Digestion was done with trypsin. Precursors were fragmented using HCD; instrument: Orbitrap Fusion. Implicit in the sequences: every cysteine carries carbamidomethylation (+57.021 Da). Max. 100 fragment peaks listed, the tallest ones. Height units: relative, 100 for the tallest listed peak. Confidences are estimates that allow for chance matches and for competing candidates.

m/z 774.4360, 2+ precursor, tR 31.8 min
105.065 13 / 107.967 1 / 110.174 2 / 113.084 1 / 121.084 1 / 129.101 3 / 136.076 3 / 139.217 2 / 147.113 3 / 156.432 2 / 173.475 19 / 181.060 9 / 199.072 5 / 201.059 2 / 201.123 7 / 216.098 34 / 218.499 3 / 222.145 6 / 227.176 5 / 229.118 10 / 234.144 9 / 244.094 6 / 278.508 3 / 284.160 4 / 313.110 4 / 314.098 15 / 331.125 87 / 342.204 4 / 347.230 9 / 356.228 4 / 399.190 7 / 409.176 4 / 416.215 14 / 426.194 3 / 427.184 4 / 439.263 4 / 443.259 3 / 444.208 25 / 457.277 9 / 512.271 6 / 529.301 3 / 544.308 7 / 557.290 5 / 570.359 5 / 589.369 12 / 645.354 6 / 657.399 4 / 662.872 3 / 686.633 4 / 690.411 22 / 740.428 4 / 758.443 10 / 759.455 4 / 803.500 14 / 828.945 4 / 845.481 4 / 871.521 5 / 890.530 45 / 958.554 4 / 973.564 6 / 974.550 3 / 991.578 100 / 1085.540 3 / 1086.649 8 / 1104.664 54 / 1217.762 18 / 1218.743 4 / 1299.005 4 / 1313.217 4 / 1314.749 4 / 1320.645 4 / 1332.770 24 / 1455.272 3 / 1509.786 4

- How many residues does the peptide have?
  It has 13 residues.

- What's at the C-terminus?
  K (lysine).

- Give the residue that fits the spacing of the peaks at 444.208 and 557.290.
  The interval measures 113.082 and matches leucine or isoleucine (L/I), residue mass 113.084.

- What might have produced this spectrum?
  SQDLLTSLTK(gg)LSK (very high)

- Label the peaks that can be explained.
  147.113 y(1)
234.144 y(2)
347.230 y(3)
589.369 y(4)
690.411 y(5)
803.500 y(6)
890.530 y(7)
991.578 y(8)
1104.664 y(9)
1217.762 y(10)
1332.770 y(11)
216.098 b(2)
331.125 b(3)
444.208 b(4)
557.290 b(5)
1314.749 b(11)
129.101 y(1)-H2O
973.564 y(8)-H2O
974.550 y(8)-NH3
1086.649 y(9)-H2O
199.072 b(2)-NH3
313.110 b(3)-H2O
314.098 b(3)-NH3
426.194 b(4)-H2O
427.184 b(4)-NH3
416.215 a(4)
529.301 a(5)
201.123 SL internal
227.176 LL internal
229.118 DL internal
244.094 QD internal
342.204 DLL internal
356.228 K(gg)L internal
439.263 LTK(gg)-H2O internal
443.259 K(gg)LS internal
457.277 LTK(gg) internal
544.308 SLTK(gg) internal
570.359 LTK(gg)L internal

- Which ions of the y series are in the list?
  y1, y2, y3, y4, y5, y6, y7, y8, y9, y10 and y11.

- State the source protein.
  Cytochrome P450 2F2 (Cyp2f2, P33267), residues 48 to 60.

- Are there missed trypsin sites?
  Missed cleavages: none.